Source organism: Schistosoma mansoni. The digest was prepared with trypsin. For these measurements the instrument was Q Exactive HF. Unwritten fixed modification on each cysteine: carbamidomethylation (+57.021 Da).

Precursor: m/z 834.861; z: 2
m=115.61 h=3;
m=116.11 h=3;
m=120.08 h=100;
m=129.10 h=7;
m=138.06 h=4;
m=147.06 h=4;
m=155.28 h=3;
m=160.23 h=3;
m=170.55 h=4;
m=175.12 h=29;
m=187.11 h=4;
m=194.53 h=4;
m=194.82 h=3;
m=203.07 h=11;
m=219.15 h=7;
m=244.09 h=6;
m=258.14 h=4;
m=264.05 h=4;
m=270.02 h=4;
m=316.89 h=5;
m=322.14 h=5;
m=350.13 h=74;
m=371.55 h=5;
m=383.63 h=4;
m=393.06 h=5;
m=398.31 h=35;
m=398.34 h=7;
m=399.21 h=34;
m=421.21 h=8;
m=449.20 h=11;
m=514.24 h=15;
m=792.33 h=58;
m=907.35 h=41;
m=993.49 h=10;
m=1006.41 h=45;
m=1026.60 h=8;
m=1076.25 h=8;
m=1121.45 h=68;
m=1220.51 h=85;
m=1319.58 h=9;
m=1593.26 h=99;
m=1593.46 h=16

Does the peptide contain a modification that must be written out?
No, there is none to report.

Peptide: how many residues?
Number of residues: 14.

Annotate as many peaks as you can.
175.12	y1
399.21	y3
514.24	y4
792.33	y6
907.35	y7
1006.41	y8
1121.45	y9
1220.51	y10
1319.58	y11
203.07	b2
350.13	b3
449.20	b4
322.14	a3
421.21	a4
120.08	immonium F

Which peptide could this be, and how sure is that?
  SDFVVDVDYDDSHR - 0.99

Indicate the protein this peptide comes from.
Aquaporin-9 (A0A5K4F7U6), residues 280 to 293; number of other genes with the same peptide: 1.

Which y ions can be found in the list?
y1, y3, y4, y6, y7, y8, y9, y10 and y11.

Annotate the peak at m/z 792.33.
At m/z 792.33: y6, corresponding to the last 6 residues (YDDSHR), charge 1+.

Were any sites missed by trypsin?
Zero missed sites.